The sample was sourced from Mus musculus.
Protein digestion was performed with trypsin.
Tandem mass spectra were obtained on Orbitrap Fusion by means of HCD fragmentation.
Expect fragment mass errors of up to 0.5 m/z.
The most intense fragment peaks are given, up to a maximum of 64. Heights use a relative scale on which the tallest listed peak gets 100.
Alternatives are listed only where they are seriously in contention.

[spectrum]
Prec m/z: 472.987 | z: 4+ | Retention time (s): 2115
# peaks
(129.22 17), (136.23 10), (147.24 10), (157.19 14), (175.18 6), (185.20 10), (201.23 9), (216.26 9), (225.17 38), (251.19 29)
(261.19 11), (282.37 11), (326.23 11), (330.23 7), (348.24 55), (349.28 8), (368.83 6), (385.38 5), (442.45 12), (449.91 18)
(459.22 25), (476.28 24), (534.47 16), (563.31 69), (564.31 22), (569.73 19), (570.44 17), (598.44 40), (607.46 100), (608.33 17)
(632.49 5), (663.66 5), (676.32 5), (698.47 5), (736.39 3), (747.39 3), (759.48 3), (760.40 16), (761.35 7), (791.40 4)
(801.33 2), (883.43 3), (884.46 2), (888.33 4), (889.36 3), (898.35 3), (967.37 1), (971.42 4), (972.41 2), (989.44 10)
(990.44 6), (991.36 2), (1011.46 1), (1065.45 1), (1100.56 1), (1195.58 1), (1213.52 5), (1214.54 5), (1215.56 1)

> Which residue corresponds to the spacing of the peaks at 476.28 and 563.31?
A gap of 87.03 fits serine (S), residue mass 87.03.

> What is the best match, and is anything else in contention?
{"SHTSLKDELSDISQGGSK": "99%"}

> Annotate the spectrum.
129.22	y1-H2O
147.24	y1
216.26	y2-H2O
225.17	b2
282.37	y6++
326.23	b3
330.23	y4-H2O
348.24	y4
449.91	b8++
459.22	y5-NH3
476.28	y5
563.31	y6
564.31	y6 13C
598.44	b11-H2O++
607.46	b11++
676.32	y7
698.47	b13-H2O++
791.40	y8
898.35	b8
1213.52	b11